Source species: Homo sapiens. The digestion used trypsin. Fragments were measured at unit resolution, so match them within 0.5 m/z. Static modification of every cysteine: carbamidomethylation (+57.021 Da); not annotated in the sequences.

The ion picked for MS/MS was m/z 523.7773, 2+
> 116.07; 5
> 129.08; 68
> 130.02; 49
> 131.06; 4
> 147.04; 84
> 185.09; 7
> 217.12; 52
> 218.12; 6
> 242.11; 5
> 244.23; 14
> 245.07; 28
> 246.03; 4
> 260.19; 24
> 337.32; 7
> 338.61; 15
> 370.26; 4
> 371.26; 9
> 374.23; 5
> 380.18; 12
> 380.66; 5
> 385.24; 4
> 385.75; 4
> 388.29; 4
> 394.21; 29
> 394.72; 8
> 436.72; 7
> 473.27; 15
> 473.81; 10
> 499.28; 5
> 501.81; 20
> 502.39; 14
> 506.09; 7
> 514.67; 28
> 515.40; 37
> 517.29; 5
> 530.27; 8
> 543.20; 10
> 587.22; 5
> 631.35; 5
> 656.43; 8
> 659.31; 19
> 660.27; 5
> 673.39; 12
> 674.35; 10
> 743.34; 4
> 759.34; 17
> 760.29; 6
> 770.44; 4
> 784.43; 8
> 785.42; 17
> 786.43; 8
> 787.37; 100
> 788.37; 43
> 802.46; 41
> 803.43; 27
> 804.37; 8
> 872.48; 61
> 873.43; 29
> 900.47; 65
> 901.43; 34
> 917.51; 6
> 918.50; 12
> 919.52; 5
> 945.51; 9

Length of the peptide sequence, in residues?
8 residues.

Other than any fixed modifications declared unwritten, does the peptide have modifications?
Yes, namely methylation on E2.

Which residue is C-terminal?
K (lysine).

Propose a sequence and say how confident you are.
#1 TE[Methyl]EREQIK [90%]

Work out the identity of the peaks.
129.08 y1-H2O
147.04 y1
217.12 a2
242.11 y2-H2O
245.07 b2
260.19 y2
337.32 y5++
370.26 y3-H2O
371.26 y3-NH3
374.23 b3
388.29 y3
394.21 b6++
473.27 y7++
499.28 y4-H2O
514.67 parent-H2O++
517.29 y4
530.27 b4
631.35 a5
656.43 y5-NH3
659.31 b5
660.27 b5 M+1
673.39 y5
759.34 a6
770.44 b6-NH3
784.43 y6-H2O
785.42 y6-NH3
786.43 y6-NH3 M+1
787.37 b6
788.37 b6 M+1
802.46 y6
803.43 y6 M+1
900.47 b7
901.43 b7 M+1
945.51 y7

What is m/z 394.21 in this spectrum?
The peak at m/z 394.21 is assigned to b6++, which represents the first 6 residues (TEEREQ), charge 2+.

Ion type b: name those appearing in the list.
b2, b3, b4, b5, b6 and b7.

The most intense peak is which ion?
That's b6 at m/z 787.37, in other words the first 6 residues (TEEREQ), charge 1+.